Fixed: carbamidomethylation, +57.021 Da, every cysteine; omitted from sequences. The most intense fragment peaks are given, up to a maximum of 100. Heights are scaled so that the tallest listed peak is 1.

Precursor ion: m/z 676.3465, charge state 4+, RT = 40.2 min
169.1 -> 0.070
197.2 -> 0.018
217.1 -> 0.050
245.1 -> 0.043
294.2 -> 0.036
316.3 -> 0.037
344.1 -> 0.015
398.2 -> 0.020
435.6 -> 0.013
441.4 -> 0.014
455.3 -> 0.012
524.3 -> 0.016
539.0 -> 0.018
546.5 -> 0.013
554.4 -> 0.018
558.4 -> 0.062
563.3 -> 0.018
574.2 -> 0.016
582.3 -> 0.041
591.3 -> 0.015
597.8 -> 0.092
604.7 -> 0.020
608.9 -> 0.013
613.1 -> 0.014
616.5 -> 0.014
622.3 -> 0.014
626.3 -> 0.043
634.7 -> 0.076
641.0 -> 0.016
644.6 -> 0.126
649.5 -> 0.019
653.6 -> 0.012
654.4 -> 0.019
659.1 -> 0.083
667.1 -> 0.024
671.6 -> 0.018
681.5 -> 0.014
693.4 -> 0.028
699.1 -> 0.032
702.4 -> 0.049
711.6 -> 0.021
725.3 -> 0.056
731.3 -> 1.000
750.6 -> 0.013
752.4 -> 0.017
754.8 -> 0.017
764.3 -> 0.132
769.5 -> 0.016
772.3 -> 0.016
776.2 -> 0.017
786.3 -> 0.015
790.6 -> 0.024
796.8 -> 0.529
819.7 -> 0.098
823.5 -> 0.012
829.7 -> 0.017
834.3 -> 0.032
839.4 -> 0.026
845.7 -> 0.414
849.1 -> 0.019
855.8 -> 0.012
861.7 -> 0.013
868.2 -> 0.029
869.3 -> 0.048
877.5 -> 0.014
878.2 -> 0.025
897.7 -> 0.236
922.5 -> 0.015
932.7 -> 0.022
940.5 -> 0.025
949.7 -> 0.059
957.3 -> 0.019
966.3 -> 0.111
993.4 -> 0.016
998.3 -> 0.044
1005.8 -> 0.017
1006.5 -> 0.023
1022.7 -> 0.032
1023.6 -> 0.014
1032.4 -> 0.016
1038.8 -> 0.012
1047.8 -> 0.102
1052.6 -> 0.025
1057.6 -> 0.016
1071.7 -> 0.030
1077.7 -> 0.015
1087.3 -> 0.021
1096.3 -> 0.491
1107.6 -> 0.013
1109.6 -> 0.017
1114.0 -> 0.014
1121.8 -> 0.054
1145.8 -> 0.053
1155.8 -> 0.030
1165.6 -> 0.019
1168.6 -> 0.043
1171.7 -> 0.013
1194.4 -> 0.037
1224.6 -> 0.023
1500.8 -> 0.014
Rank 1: APFPVPYHGVSEEEALRGLEMVFK - confident, 99%
Theoretical neutral mass: 2701.3574 Da
Precursor error: -0.2 ppm
Residues the ladder does not order: A1-P2, G9-V10, S11-E12, A15-R17, G18-M21, F23-K24
Matched peaks: b2 at 169.1 | y2 at 294.2 | b3 at 316.3 | y10++ at 582.3 | y17+++ at 644.6 | y12-H2O++ at 702.4 | y12++ at 711.6 | y19+++ at 731.3 | y20+++ at 764.3 | y21+++ or b15-H2O++ at 796.8 | y14++ at 819.7 | y22+++ at 845.7 | y16++ at 897.7 | b17++ at 940.5 | y17++ at 966.3 | y18++ at 1047.8 | y19++ at 1096.3 | b21++ at 1155.8 | y21++ at 1194.4

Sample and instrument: Conditions of this sample: run type: fraction series; organism: Candidatus Nanohaloarchaeum antarcticus with Halorubrum lacusprofundi (enrichment co-culture); material: cells (whole cell protein extract); extract: SDS-PAGE gel slice, in-gel trypsin digest; fraction: gel slice 52-95 kDa. The proteins were cleaved with trypsin. Mass spectrometer: Orbitrap Fusion Lumos. The fragment scans are low resolution (about ±0.5 m/z).